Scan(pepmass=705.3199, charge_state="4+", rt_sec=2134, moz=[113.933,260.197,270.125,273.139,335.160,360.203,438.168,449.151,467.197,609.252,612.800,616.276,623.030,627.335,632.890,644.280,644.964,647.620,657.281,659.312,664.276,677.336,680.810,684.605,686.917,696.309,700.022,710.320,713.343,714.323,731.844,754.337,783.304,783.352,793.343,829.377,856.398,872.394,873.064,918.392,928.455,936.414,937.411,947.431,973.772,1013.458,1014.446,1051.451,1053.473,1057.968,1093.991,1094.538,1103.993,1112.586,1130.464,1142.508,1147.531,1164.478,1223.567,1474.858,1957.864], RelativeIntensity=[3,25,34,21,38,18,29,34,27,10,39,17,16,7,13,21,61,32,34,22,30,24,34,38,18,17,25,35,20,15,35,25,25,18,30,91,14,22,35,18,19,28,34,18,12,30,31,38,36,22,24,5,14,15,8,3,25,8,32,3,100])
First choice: WQQGNVFSC(+57.02)SVM(+15.99)HEALHNHYTQ(+0.98)K
P(correct): 15%
Alternative assignments: WQQGNVFSC(+57.02)SVM(+15.99)HEALHN(+0.98)HYTQK, 10%
Neutral mass: 2817.250 Da
Fragment matches under the best match: 677.336 y5; 856.398 y14++; 936.414 y15++; 1053.473 y17++; 713.343 b6; 947.431 b8; 1014.446 b17++; 659.312 y5-H2O; 1094.538 y9-H2O; 1223.567 y10-H2O; 680.810 y11-H2O++; 754.337 y12-H2O++; 1093.991 y18-H2O++; 696.309 b6-NH3; 937.411 b16-NH3++

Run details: Digested with trypsin. Tandem mass spectra were obtained on Q Exactive.